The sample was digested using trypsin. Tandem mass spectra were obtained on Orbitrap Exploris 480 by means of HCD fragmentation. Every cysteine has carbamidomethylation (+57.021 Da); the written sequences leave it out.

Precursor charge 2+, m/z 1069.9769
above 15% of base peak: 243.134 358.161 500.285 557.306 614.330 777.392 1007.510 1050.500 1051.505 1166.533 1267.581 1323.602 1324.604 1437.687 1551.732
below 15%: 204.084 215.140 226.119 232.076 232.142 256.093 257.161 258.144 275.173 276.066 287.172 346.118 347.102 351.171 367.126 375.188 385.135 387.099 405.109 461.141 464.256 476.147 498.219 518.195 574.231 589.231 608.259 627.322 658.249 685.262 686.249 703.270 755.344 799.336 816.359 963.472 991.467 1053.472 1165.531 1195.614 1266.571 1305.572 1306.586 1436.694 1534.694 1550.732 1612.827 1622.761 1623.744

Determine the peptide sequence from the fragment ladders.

With a charge of 2+, the precursor at m/z 1069.9769 amounts to 2137.939 Da as a neutral molecule.

y ladder, read from the C-terminal end, beginning with water plus a proton (19.018):
y2 275.173: +256.155 = a gap, perhaps K + Q
y4 500.285: +225.112 = a gap, perhaps P + Q
y5 557.306: +57.021 = G
y6 614.330: +57.024 = G
y7 777.392: +163.062 = Y
y8 963.472: +186.080 = W
y9 1050.500: +87.028 = S
y10 1165.531: +115.031 = D
y11 1266.571: +101.040 = T
y12 1323.602: +57.031 = G
y13 1436.694: +113.092 = L/I
y14 1550.732: +114.038 = N
From the final y ion to the full peptide (MH+): 588.21 = an unassigned stretch

b-ion ladder, read starting at the N-terminus, from a single proton (1.007):
b2 243.134: +242.127 = a gap, perhaps E + L/I, or K + N
b3 358.161: +115.027 = D
b4 518.195: +160.034 = C(+57.02)
b5 589.231: +71.036 = A
b6 703.270: +114.039 = N
b7 816.359: +113.089 = L/I

Putting the steps together: <gap 242.127>DCANLGTDSWYGG<gap 225.112><gap 256.155>. This is not a full sequence. Any L could be I.

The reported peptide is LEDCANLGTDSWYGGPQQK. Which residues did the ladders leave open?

LE weighs 242.127, for the gap of 242.127.
PQ weighs 225.111, for the gap of 225.112.
QK weighs 256.154, for the gap of 256.155.
Whole peptide: calculated 2137.937 Da, measured 2137.939.

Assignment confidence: high
Assignments: y2 275.173 | y4 500.285 | y5 557.306 | y6 614.330 | y7 777.392 | y8 963.472 | y9 1050.500 | y10 1165.531 | y11 1266.571 | y12 1323.602 | y13 1436.694 | y14 1550.732 | b2 243.134 | b3 358.161 | b4 518.195 | b5 589.231 | b6 703.270 | b7 816.359 | y2-18 257.161 | y2-17 258.144 | y12-17 1306.586 | b6-18 685.262 | b6-17 686.249 | b7-17 799.336 | a2 215.140 | internal PQ 226.119 | internal CA 232.076 | internal DC 276.066 | internal CAN 346.118 | internal DCA 347.102 | internal EDC-18 387.099 | internal EDC 405.109 | internal EDCA 476.147 | y9 isotope 1051.505